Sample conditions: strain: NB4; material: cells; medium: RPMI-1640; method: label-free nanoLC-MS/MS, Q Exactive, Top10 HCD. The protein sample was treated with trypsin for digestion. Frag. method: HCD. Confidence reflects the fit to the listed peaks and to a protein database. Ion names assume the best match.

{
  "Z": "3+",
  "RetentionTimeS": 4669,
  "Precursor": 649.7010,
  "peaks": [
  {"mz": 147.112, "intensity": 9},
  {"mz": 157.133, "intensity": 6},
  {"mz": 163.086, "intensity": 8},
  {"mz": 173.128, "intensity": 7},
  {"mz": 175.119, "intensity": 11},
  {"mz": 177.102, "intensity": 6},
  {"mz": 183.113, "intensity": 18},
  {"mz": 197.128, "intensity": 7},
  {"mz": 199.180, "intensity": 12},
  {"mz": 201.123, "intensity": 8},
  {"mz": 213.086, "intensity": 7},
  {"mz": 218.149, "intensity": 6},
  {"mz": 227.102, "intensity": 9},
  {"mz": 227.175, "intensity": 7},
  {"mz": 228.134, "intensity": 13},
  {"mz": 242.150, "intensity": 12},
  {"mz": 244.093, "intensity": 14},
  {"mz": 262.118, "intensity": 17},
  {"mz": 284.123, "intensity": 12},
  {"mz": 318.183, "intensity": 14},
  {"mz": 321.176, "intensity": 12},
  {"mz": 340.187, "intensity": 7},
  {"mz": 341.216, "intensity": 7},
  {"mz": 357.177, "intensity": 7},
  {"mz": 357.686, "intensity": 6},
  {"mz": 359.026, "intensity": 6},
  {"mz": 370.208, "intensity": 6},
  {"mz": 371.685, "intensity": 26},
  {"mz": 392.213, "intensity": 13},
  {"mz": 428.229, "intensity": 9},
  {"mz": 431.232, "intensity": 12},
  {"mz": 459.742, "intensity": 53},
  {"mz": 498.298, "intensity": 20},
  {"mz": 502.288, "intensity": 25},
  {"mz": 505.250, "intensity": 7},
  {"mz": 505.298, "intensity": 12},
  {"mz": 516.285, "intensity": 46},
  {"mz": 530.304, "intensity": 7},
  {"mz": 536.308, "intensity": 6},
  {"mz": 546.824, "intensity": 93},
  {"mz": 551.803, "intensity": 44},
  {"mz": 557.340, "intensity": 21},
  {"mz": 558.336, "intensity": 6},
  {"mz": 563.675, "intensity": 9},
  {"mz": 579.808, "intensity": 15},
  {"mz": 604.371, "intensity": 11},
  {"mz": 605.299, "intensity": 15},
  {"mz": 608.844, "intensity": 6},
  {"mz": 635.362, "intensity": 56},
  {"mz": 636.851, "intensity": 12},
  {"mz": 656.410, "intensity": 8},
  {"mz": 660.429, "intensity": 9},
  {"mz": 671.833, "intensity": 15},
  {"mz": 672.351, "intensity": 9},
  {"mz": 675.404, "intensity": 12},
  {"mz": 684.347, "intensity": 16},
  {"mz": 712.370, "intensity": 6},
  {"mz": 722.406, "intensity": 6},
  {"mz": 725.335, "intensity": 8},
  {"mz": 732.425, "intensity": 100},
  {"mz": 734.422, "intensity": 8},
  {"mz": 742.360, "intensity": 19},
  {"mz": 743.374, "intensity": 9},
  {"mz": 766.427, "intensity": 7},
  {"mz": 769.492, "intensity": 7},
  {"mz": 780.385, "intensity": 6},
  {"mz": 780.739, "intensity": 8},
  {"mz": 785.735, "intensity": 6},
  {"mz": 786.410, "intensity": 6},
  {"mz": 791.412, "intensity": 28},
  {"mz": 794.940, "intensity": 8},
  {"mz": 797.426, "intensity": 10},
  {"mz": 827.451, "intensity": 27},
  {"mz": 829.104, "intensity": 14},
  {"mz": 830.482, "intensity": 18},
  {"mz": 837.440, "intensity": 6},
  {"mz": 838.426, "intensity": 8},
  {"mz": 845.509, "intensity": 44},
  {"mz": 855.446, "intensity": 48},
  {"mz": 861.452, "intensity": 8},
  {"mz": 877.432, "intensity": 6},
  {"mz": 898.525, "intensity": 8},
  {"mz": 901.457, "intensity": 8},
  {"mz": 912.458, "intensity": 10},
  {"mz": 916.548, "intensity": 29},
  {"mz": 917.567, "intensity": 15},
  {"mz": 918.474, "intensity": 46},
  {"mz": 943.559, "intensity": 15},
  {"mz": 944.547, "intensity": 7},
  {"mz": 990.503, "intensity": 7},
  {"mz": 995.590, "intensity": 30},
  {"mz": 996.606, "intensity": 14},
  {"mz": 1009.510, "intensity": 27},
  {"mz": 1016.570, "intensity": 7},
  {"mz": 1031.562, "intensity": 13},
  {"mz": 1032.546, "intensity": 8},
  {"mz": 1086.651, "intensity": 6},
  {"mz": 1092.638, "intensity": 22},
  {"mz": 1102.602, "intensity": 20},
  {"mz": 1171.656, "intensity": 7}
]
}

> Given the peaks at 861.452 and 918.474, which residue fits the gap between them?
They sit 57.022 apart, and that matches glycine (G) (residue mass 57.021).

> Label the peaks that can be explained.
b5: 635.362
b8 2+: 459.742
b9 2+: 516.285
b8: 918.474
b10 2+: 551.803
y9: 845.509
y10: 916.548
b10: 1102.602
b5 2+: 318.183
y4: 392.213
internal GAV: 228.134
b9: 1031.562
y7: 675.404
b12 2+: 636.851
y3: 321.176
b7 2+: 431.232
internal PEG: 284.123
internal GLA: 242.150
y5: 505.298
y6: 604.371
y1: 147.112
b7: 861.452
b8-NH3: 901.457
internal LGAV: 341.216
y12: 1086.651

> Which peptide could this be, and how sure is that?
{"HRILDPEGLALGAVIASSK": "90%"}

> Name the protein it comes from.
pre-rRNA 2'-O-ribose RNA methyltransferase FTSJ3 (FTSJ3, Q8IY81), residues 660 to 678.

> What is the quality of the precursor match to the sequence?
m/z (calc) = 649.7056; error = -7.0 ppm.

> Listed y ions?
y1, y3, y4, y5, y6, y7, y9, y10 and y12.